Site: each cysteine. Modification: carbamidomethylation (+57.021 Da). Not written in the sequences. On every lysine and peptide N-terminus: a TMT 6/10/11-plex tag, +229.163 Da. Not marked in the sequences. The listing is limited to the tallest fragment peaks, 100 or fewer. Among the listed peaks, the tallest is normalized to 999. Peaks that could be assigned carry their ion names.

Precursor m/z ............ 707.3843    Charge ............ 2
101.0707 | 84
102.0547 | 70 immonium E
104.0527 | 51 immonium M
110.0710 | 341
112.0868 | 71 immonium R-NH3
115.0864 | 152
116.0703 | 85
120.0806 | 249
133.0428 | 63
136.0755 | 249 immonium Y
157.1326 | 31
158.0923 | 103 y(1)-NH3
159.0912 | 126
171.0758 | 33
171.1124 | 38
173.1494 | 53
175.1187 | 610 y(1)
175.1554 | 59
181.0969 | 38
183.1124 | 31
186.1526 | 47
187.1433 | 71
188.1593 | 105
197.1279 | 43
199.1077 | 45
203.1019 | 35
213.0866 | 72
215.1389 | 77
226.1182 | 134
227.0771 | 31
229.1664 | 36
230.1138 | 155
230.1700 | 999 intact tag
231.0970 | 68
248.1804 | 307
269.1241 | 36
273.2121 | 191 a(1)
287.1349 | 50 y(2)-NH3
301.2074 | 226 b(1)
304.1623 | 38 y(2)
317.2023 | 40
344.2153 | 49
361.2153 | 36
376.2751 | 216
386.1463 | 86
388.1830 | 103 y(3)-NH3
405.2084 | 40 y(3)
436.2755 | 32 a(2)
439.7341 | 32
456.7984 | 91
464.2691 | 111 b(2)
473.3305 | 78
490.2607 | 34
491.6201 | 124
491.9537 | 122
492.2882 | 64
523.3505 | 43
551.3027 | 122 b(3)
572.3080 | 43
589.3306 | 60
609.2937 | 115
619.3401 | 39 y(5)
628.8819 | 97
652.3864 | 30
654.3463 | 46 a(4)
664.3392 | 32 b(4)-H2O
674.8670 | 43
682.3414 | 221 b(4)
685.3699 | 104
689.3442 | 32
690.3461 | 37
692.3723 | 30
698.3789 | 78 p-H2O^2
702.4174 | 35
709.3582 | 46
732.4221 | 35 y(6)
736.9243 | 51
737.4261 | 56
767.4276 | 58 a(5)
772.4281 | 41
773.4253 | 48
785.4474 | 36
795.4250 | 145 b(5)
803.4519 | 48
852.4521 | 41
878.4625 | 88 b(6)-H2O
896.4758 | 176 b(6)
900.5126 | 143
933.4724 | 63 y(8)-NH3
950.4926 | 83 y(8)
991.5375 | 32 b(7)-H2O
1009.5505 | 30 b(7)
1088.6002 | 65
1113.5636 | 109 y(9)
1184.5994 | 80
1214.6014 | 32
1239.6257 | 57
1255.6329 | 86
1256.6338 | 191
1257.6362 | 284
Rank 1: AYSMLTITER (prob. 0.99)
Molecular formula: C59[13C]4H105N14[15N]O19S; Monoisotopic mass: 1412.7536 Da; Mass error: +0.3 ppm; Order taken from the database: none

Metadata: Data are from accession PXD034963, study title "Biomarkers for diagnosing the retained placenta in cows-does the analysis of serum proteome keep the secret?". The biological source of the sample is Bos taurus. Experimental condition: material: serum; time: 12-24 h after calving; mixed groups: retained placenta and physiologic puerperium samples plus pooled internal standard. Protease for the digest: trypsin. Acquired on Q Exactive.